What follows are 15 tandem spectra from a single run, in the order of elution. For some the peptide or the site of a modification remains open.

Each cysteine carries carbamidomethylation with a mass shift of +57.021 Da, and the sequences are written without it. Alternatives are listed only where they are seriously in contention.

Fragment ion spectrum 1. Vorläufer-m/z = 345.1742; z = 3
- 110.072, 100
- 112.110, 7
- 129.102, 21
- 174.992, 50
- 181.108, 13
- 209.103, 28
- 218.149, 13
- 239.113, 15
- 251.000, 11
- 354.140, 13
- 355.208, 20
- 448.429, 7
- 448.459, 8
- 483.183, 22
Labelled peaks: 218.149 y2, 355.208 y3, 239.113 b2, 354.140 b3, 483.183 b4, 129.102 y1-H2O, 181.108 internal HA-CO, 209.103 internal HA, 110.072 immonium H
Ranked matches:
1. THDEPVHAK 90%

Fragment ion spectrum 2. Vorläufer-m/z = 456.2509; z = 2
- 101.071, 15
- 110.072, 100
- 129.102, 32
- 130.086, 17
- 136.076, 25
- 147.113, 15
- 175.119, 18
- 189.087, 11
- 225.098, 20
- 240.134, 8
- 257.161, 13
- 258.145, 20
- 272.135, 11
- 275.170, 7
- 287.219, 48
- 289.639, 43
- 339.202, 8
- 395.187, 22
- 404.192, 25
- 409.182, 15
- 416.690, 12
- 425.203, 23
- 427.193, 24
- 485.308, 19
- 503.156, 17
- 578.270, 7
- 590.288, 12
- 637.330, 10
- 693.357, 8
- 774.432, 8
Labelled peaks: 147.113 y1, 275.170 y2, 485.308 y4, 774.432 y7, 225.098 b2, 427.193 b4, 637.330 b6, 129.102 y1-H2O, 130.086 y1-NH3, 257.161 y2-H2O, 258.145 y2-NH3, 409.182 b4-H2O, 189.087 internal ST, 339.202 internal PLQ, 101.071 immonium Q, 110.072 immonium H
Ranked matches:
1. HSTTPLQK 95%

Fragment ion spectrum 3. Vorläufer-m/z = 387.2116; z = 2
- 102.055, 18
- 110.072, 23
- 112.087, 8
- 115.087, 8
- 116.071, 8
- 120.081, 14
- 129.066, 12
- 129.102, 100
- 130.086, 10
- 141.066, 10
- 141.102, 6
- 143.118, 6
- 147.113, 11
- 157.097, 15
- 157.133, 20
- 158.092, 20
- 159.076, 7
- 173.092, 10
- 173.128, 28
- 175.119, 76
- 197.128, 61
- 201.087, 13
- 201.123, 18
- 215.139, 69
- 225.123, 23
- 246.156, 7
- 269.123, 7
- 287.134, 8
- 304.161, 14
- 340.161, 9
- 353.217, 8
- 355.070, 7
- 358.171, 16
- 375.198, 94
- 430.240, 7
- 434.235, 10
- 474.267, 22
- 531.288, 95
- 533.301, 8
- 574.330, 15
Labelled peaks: 175.119 y1, 304.161 y2, 375.198 y3, 474.267 y4, 531.288 y5, 158.092 y1-NH3, 287.134 y2-NH3, 358.171 y3-NH3, 225.123 b2-H2O, 102.055 a1, 215.139 a2, 129.102 internal GV-CO, 157.097 internal GV, 173.092 internal AE-CO, 201.087 internal AE, 112.087 immonium R-NH3
Ranked matches:
1. ELGVAER 95%

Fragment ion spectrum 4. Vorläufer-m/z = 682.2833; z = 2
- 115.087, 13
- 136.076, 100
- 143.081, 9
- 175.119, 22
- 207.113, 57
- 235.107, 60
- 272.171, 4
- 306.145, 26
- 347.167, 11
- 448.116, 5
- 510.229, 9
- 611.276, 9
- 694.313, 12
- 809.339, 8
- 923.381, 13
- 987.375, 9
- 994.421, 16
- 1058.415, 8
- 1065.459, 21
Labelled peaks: 175.119 y1, 347.167 y3, 510.229 y4, 611.276 y5, 987.375 y8, 1058.415 y9, 235.107 b2, 306.145 b3, 694.313 y6-CH4SO, 809.339 y7-CH4SO, 923.381 y8-CH4SO, 994.421 y9-CH4SO, 1065.459 y10-CH4SO, 207.113 a2, 115.087 internal AA-CO, 143.081 internal AA, 136.076 immonium Y
Ranked matches:
1. YAAANDM[Oxidation]TYGDR 99%

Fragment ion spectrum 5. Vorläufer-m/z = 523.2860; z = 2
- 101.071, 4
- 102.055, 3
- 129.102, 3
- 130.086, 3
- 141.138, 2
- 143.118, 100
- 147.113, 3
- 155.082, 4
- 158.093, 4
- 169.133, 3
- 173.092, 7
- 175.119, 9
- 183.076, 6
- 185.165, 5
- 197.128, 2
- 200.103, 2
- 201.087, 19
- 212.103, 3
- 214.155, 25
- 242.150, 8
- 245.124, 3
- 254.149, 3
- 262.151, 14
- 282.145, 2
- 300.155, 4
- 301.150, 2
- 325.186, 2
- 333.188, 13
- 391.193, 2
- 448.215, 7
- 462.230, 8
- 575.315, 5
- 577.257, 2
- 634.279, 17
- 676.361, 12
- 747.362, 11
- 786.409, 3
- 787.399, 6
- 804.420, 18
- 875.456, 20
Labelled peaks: no assignments
Ranked matches: not identified

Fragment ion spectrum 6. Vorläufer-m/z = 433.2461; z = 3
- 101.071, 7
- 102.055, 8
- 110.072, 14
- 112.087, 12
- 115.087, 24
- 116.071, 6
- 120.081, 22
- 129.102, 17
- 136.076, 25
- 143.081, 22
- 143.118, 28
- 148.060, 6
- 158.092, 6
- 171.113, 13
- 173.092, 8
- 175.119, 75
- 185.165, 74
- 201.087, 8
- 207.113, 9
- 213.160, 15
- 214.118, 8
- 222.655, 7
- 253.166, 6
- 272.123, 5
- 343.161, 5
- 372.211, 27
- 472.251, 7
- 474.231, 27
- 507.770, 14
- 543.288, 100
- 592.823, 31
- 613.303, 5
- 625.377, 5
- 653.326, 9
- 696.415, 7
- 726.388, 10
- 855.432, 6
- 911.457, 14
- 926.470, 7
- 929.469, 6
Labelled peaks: 175.119 y1, 474.231 y4, 372.211 y6^2, 472.251 y8^2, 507.770 y9^2, 543.288 y10^2, 592.823 y11^2, 213.160 b2, 158.092 y1-NH3, 613.303 y5-NH3, 726.388 y6-NH3, 855.432 y7-NH3, 926.470 y8-NH3, 185.165 a2, 115.087 internal AA-CO, 143.081 internal AA, 143.118 internal VA-CO, 171.113 internal VA, 173.092 internal AE-CO, 201.087 internal AE, 214.118 internal AAA, 272.123 internal AAE, 343.161 internal AAAE, 102.055 immonium E, 112.087 immonium R-NH3
Ranked matches:
1. IVAAAELRPSDR 99%

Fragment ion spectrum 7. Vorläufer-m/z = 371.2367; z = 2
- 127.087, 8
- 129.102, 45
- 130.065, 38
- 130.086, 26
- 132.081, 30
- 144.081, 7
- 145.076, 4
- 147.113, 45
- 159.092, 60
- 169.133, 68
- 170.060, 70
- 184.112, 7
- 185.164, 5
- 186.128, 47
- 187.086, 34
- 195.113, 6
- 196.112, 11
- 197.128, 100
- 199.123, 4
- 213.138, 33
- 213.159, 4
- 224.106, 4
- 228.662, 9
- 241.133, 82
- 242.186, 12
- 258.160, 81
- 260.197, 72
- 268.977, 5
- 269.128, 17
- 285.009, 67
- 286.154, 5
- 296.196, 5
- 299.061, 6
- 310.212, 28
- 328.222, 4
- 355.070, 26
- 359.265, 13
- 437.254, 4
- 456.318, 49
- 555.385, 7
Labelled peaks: no assignments
Ranked matches: not identified

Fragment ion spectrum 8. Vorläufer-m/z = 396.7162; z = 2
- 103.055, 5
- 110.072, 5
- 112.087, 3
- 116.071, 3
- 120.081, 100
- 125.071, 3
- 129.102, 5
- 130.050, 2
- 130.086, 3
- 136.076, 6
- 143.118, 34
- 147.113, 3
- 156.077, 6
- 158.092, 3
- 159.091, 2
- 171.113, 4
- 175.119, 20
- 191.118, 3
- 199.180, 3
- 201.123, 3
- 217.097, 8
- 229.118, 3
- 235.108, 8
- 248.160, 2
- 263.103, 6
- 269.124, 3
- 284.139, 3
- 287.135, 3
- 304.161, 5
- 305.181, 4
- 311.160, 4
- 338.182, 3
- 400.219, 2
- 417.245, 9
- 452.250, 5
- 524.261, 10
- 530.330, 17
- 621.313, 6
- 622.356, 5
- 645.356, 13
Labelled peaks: no assignments
Ranked matches: unassigned

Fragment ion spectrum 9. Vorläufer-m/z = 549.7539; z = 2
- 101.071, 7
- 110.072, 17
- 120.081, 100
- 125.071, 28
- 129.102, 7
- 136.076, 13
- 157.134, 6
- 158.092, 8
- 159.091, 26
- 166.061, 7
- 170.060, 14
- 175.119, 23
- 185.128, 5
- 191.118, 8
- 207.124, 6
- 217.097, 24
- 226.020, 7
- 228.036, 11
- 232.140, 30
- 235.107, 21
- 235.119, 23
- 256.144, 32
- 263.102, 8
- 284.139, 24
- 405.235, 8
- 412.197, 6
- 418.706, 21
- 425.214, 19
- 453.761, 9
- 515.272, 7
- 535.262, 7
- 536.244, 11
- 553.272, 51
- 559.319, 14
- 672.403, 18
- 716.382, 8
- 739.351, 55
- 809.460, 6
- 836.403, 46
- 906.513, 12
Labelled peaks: 175.119 y1, 425.214 y3, 553.272 y4, 739.351 y5, 836.403 y6, 418.706 y6^2, 263.102 b2, 158.092 y1-NH3, 535.262 y4-H2O, 536.244 y4-NH3, 235.107 a2, 256.144 internal PW-CO, 284.139 internal PW, 412.197 internal PWQ, 101.071 immonium Q, 120.081 immonium F, 136.076 immonium Y, 159.091 immonium W
Ranked matches:
1. FDPWQSYR 95%

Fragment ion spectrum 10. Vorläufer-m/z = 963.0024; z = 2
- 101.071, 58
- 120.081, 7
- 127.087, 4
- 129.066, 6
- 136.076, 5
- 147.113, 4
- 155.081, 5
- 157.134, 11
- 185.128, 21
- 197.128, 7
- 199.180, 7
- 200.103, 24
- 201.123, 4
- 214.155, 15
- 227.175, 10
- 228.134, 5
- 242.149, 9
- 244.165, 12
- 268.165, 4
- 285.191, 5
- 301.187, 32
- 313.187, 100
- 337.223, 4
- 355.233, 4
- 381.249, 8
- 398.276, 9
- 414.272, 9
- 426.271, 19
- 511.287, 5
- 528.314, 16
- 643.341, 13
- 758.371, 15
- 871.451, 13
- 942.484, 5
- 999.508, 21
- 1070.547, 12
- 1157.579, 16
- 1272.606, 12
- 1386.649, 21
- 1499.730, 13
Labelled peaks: no assignments
Ranked matches: no peptide assigned

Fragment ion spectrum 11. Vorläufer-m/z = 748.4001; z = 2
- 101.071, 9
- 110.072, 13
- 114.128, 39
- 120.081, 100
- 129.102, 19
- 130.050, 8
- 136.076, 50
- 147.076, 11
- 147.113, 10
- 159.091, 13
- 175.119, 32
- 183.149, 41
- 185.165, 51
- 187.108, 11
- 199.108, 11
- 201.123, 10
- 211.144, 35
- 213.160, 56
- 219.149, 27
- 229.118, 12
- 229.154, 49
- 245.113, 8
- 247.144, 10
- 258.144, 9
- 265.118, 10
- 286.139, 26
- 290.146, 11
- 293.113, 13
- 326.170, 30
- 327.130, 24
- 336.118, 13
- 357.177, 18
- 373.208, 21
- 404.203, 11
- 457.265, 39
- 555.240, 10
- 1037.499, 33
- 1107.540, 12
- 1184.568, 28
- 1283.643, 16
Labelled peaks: 175.119 y1, 290.146 y2, 1037.499 y9, 1184.568 y10, 1283.643 y11, 213.160 b2, 185.165 a2, 357.177 internal LQD, 101.071 immonium Q, 120.081 immonium F
Ranked matches:
1. IVVFGSSQFLQDR 80%

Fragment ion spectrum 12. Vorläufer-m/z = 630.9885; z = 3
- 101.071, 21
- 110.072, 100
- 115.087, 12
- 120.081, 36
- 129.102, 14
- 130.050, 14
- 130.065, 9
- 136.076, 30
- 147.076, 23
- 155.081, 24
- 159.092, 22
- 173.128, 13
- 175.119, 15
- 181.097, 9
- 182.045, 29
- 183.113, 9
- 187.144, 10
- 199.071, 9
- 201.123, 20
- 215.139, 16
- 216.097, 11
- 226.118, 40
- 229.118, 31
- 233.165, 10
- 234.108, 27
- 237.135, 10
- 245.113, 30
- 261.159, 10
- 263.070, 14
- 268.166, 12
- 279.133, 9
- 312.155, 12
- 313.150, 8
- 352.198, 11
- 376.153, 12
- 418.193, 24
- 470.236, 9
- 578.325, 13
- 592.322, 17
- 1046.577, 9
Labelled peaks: no assignments
Ranked matches: unidentified

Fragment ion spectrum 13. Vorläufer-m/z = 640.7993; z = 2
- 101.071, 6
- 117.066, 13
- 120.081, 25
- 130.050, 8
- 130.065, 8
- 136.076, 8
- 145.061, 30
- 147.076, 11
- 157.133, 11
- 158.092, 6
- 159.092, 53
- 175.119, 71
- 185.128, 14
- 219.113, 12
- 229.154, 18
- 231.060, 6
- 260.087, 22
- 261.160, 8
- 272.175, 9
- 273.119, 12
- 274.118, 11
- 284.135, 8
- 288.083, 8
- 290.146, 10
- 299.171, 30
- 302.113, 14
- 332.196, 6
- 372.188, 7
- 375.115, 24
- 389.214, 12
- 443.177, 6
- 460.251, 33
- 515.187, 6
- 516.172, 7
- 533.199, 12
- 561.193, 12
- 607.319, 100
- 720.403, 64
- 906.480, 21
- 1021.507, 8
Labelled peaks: no assignments
Ranked matches: no reliable match

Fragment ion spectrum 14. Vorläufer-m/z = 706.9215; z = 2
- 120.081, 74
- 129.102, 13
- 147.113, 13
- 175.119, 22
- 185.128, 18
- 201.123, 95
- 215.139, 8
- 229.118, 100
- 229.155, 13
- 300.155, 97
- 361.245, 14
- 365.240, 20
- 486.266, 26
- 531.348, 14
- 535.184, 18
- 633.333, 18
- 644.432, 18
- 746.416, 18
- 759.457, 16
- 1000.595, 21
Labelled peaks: 147.113 y1, 361.245 y3, 531.348 y5, 644.432 y6, 759.457 y7, 1000.595 y9, 229.118 b2, 300.155 b3, 129.102 y1-H2O, 201.123 a2, 185.128 internal LA, 215.139 internal LT
Ranked matches:
1. DLALLQDLGLTLK 99%

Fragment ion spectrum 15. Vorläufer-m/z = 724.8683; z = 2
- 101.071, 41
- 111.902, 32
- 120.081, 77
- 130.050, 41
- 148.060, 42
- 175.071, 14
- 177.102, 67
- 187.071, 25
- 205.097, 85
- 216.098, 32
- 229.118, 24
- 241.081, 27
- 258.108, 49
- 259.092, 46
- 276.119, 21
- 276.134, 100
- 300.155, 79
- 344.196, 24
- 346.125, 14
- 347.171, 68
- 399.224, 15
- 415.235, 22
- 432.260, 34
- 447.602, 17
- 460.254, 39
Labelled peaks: no assignments
Ranked matches: no peptide assigned

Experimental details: The sample analysed here came from Synechococcus elongatus PCC 7942 = FACHB-805. Recorded for this sample: strain: PCC 7942; material: isolated thylakoid membranes; genotype: wild type; medium: BG11; treatment: growth light (40 µmol photons m-2 s-1); time: 14 days. Protease for the digest: trypsin. MS used: Q Exactive.